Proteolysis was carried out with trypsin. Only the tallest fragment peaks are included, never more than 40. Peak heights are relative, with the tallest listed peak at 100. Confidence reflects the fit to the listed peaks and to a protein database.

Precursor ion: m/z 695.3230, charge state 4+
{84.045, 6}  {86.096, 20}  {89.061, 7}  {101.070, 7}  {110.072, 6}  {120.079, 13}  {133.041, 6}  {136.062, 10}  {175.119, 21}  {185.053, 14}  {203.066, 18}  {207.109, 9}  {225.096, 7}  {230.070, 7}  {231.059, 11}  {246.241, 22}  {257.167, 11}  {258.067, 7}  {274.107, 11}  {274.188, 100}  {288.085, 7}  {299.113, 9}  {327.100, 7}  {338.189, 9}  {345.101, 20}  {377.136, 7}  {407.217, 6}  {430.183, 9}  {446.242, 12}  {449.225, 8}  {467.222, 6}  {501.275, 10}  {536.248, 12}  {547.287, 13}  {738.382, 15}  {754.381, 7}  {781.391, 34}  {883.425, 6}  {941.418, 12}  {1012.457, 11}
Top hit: DDGGLAETVSHIESIGGQAC[Carbamidomethyl]SFTGDVR
Est. probability: 90%
Modified residues: carbamidomethylation on C20 | Monoisotopic mass: 2777.2563 Da | Precursor error: +2.4 ppm | Matched intensity: 69% | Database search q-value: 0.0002 | Precursor neutral mass: 2777.263 Da
Explained peaks: {"84.045": "E-H2O immonium", "86.096": "L/I immonium", "101.070": "Q immonium", "110.072": "H immonium", "120.079": "F immonium", "133.041": "C(cam) immonium", "175.119": "y1", "203.066": "a2", "225.096": "int SH", "231.059": "b2", "257.167": "y2-NH3", "274.107": "int TGD", "274.188": "y2", "288.085": "b3", "327.100": "b4-H2O", "338.189": "int SHI", "345.101": "b4", "446.242": "y4", "467.222": "int SHIE", "547.287": "y5", "781.391": "y7", "941.418": "y8", "1012.457": "y9"}